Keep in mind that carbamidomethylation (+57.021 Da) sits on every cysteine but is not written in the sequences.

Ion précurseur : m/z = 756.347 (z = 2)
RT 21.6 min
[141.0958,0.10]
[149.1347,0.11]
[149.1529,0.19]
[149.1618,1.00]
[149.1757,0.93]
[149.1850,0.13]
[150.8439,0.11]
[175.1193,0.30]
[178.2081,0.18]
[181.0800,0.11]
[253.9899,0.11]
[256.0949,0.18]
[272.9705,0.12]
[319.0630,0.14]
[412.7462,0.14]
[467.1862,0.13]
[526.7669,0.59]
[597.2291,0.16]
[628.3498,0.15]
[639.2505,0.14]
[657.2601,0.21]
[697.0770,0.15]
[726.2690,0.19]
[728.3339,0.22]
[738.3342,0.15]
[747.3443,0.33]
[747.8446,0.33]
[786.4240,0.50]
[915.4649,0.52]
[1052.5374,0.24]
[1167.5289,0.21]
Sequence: GSEADHEGTHSTKR (90%)
Molecular formula: C59H94N22O25 | Explained intensity: 43% | Cleavages seen: 5 of 13 | Observed mass: 1510.679 Da | Termini: one end was not made by the enzyme
Peaks accounted for: 526.77 [y9++]; 915.46 [y8]; 786.42 [y7]; 747.84 [prec-H2O++ isotope]; 747.34 [prec-H2O++]; 175.12 [y1]; 1052.54 [y9]; 726.27 [b7]; 256.09 [b3-H2O]; 597.23 [b6]; 628.35 [y5]

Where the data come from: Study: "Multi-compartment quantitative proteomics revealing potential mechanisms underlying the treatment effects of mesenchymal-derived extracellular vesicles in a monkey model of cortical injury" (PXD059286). The analysed material came from Macaca mulatta. Experimental condition: material: depleted plasma; health: cortical injury of primary motor cortex; time: 14 days after injury (before second infusion). The digesting enzyme was trypsin. MS/MS on Orbitrap Fusion Lumos, fragmentation by HCD.